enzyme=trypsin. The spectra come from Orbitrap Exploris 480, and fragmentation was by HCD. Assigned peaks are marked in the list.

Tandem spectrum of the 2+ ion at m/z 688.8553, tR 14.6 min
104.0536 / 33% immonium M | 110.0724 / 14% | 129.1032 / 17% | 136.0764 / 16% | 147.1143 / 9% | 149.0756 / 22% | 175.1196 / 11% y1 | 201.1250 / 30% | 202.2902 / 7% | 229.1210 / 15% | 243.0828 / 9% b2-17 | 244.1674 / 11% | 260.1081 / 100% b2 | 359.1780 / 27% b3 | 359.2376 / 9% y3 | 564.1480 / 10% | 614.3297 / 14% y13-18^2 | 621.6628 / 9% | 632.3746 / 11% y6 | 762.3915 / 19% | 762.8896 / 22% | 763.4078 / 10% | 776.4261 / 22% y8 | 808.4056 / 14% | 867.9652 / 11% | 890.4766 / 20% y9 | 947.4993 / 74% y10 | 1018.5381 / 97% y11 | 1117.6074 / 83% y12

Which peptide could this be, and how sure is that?
MQVAGNGSTATALR
How sure: 0.99

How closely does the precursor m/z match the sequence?
theoretical_mz=688.8512; error=+6.0 ppm.